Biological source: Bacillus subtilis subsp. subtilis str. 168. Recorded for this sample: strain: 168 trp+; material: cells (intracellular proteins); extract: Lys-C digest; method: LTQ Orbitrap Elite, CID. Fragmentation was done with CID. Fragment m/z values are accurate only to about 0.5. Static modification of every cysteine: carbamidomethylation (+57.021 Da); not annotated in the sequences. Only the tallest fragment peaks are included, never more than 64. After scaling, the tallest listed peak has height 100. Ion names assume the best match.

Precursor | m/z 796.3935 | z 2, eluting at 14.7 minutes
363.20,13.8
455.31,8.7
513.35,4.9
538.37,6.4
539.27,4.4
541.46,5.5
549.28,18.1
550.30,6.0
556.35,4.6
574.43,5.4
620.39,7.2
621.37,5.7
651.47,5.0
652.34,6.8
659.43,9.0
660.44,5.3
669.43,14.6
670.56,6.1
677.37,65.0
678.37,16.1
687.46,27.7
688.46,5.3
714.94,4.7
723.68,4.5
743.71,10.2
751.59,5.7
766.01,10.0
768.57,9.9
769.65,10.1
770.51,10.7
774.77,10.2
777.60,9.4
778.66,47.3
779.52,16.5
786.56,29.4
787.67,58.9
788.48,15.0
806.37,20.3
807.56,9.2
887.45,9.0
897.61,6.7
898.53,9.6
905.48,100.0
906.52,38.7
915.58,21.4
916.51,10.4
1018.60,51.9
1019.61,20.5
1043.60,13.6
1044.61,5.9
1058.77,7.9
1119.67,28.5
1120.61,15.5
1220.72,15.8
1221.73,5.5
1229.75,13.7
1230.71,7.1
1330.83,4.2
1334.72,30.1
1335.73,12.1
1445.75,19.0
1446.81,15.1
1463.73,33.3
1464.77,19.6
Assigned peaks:
363.20: y3
455.31: b4-18
549.28: y5
550.30: y5 isotope
556.35: b5-18
574.43: b5
620.39: y6
659.43: a6
669.43: b6-18
677.37: y7
678.37: y7 isotope
687.46: b6
688.46: b6 isotope
768.57: b7-18
786.56: b7
787.67: precursor-18^2
806.37: y8
807.56: y8 isotope
887.45: y9-18
897.61: b8-18
898.53: b8-17
905.48: y9
906.52: y9 isotope
915.58: b8
916.51: b8 isotope
1018.60: y10
1019.61: y10 isotope
1043.60: b10
1044.61: b10 isotope
1119.67: y11
1120.61: y11 isotope
1220.72: y12
1221.73: y12 isotope
1229.75: b12
1230.71: b12 isotope
1330.83: b13
1334.72: y13
1335.73: y13 isotope
1445.75: b14
1446.81: b14 isotope
1463.73: y14
1464.77: y14 isotope
Sequence: KENTTIVEGAGETDK (99%)
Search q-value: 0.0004
Protein match: Chaperonin GroEL (groEL, P28598)
Protein positions: 325-339
Organism: Bacillus subtilis